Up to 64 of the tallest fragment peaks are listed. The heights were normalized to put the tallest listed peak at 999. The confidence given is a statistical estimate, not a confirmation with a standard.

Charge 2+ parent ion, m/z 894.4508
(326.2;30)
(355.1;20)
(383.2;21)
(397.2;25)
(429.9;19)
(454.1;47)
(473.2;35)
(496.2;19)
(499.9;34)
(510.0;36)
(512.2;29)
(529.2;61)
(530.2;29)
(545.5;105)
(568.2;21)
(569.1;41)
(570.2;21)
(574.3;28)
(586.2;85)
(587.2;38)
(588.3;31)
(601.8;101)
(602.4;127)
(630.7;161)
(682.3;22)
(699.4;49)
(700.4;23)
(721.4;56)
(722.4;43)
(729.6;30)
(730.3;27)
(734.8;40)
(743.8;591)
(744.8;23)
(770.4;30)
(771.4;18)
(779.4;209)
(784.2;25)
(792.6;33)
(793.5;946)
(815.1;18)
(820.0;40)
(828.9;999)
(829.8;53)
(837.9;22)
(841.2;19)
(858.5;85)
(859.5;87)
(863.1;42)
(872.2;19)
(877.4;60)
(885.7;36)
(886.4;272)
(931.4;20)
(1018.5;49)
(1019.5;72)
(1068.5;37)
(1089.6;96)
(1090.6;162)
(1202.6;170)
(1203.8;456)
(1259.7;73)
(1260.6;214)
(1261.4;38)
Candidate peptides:
  (tmt)-GSVTFHC(cam)ALGPEVAN | very strong
Molecular formula: C75[13C]4H123N20[15N]O24S | Mass error: -0.3 ppm | Explained intensity: 47% | Bonds covered: 10 of 14
What each peak is:
b14^2	828.9
b12^2	743.8
parent-NH3^2	886.4
b9	1202.6
b8^2	545.5
b9^2	601.8
b8	1089.6
y6	586.2
b6	858.5
b10	1259.7
y5	529.2
b5	721.4
y7	699.4
b7	1018.5
y6+i	587.2
b3	473.2
y8	770.4
y5-NH3	512.2
y5+i	530.2
b4	574.3
y7+i	700.4
y7-NH3	682.3
y6-H2O	568.2
y8+i	771.4

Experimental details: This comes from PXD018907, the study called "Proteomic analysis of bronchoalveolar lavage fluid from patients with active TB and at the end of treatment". The sample was obtained from Homo sapiens. The sample: material: bronchoalveolar lavage fluid supernatant; mixed groups: active TB pretreatment and end of treatment in one TMT set; extract: albumin and IgG depleted, C18 StageTip fractionated peptides; fraction: fraction 4. Digestion of the proteins employed trypsin. Instrument = Orbitrap Fusion Lumos; fragmentation = CID. MS2 resolution: low (0.5 m/z tolerance).